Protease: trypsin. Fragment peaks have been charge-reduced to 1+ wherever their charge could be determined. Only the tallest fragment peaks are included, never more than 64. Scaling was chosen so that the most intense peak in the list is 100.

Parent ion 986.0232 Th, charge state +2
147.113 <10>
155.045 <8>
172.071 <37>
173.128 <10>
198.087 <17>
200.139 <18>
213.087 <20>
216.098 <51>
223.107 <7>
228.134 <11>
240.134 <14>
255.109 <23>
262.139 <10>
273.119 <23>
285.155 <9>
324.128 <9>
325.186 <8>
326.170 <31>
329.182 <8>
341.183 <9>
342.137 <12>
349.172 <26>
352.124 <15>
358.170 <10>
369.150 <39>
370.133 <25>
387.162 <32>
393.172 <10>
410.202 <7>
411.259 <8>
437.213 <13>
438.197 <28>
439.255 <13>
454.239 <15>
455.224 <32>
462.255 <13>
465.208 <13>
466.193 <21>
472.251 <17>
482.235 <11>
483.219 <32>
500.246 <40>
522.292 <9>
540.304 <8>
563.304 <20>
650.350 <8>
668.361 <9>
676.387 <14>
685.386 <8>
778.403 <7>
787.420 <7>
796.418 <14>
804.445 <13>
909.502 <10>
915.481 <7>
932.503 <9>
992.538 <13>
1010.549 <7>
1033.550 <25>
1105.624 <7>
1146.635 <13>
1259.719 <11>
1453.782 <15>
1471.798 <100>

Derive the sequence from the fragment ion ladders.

With m/z 986.0232 and charge 2+, the precursor has a neutral mass of 1970.032 Da.

y ladder, starting at 19.018 for water plus a proton, read from the C-terminus:
y1 147.113: +128.095 = K
y2 262.139: +115.026 = D
y3 349.172: +87.033 = S
y4 462.255: +113.083 = L/I
y5 563.304: +101.049 = T
y6 676.387: +113.083 = L/I
y7 804.445: +128.058 = Q
y8 932.503: +128.058 = Q
y9 1033.550: +101.047 = T
y10 1146.635: +113.085 = L/I
y11 1259.719: +113.084 = L/I
y13 1471.798: +212.079 = possibly D + P
From the last y ion to the whole peptide (MH+): 499.24 = unidentified residues

b series, N-terminal end first, starting from the mass of a proton (1.007):
b2 172.071: +171.064 = possibly G + N
b3 273.119: +101.048 = T
b4 387.162: +114.043 = N
b5 500.246: +113.084 = L/I

Reading, N- to C-terminus: [gap 171.064]TNL[gap 212.079]LLTQQLTLSDK (unresolved stretches are given as masses). L = Leu or Ile.

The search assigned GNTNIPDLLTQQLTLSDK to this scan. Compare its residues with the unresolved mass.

GN accounts for the 171.064 gap (calc. 171.064).
PD accounts for the 212.079 gap (calc. 212.080).
Whole peptide: calculated 1970.032 Da, measured 1970.032.

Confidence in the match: confident, 99%
Fragment assignments: {"1471.798": "y13", "216.098": "internal NT", "500.246": "b5", "369.150": "b4-H2O", "172.071": "b2", "483.219": "b5-NH3", "387.162": "b4", "326.170": "internal IPD", "349.172": "y3", "1033.550": "y9", "370.133": "b4-NH3", "255.109": "b3-H2O", "273.119": "b3", "563.304": "y5", "213.087": "internal PD", "200.139": "internal NI-CO", "472.251": "a5", "198.087": "internal NT-H2O", "1453.782": "y13-H2O", "676.387": "y6", "804.445": "y7", "462.255": "y4", "1146.635": "y10", "439.255": "internal IPDL", "228.134": "internal NI", "482.235": "b5-H2O", "1259.719": "y11", "147.113": "y1", "262.139": "y2", "358.170": "internal TQQ", "932.503": "y8", "668.361": "internal PDLLTQ", "329.182": "internal TNI", "155.045": "b2-NH3", "325.186": "internal NIP", "540.304": "internal PDLLT", "787.420": "y7-NH3", "915.481": "y8-NH3"}